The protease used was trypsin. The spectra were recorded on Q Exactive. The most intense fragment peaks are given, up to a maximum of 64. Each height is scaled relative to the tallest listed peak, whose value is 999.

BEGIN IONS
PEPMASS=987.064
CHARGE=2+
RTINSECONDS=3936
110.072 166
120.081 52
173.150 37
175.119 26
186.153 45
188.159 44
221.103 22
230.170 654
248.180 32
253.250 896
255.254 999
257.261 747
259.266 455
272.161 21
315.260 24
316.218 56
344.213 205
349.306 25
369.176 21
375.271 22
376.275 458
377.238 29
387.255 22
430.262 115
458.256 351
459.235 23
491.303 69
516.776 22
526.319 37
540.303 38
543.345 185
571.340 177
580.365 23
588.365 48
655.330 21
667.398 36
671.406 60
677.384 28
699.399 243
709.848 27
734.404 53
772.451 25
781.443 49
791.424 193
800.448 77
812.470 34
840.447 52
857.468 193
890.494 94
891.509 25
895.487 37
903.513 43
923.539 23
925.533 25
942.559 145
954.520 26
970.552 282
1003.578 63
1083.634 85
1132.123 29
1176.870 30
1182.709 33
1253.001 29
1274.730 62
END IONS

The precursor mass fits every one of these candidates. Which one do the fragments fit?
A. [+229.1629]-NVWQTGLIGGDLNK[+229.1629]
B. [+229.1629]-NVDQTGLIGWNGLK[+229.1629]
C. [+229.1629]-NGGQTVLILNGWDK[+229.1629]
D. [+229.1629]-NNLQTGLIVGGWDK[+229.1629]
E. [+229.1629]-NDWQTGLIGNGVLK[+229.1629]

The answer is D. Tally of matched b and y ions: 2 for A, 3 for B, 6 for C, 17 for D and 3 for E.

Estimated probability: 99%
Matched peaks: 376.275 is y1 | 491.303 is y2 | 677.384 is y3 | 734.404 is y4 | 791.424 is y5 | 890.494 is y6 | 1003.578 is y7 | 1274.730 is y10 | 344.213 is b1 | 458.256 is b2 | 571.340 is b3 | 699.399 is b4 | 800.448 is b5 | 857.468 is b6 | 970.552 is b7 | 1083.634 is b8 | 1182.709 is b9 | 840.447 is b6-NH3 | 316.218 is a1 | 430.262 is a2 | 543.345 is a3 | 671.406 is a4 | 772.451 is a5 | 942.559 is a7 | 272.161 is int. TGL | 230.170 is tag ion